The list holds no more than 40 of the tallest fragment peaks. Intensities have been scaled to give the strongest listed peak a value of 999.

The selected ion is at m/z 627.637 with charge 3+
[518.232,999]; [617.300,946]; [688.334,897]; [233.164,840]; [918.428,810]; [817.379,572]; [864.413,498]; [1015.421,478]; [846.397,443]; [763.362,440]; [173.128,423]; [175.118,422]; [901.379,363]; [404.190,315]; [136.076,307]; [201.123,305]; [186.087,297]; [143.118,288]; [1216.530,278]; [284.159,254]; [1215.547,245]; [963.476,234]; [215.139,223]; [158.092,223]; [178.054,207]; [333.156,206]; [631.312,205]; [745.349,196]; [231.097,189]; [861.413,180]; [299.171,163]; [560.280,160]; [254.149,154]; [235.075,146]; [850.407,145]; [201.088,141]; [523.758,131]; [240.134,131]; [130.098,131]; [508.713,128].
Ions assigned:
ion	m/z
y4	518.23
y5	617.30
y6	688.33
y8	918.43
y7	817.38
b8	864.41
b8-H2O	846.40
b7	763.36
internal TV-CO	173.13
y1	175.12
y3	404.19
imm. Y	136.08
internal TV	201.12
b9	963.48
y1-NH3	158.09
b7-H2O	745.35
internal TE	231.10
internal EA	201.09
b10-H2O 2+	523.76
Best match: KYEAEAATVTEAVNGD(cam)R
Conf.: 0.75
Alternative assignments: none of these [0.25]

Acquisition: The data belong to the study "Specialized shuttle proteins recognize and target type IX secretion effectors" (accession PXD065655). Taxonomy: Flavobacterium johnsoniae. Sample details: strain: CJ1827 (streptomycin-resistant derivative of ATCC 17061); material: cell lysate; medium: Casitone Yeast Extract (CYE); extract: anti-GFP co-immunoprecipitation after DSSO cross-linking. The digestion used trypsin. Data acquired on Q Exactive Plus. Fragments with a clear isotope pattern were recalculated as singly charged ions.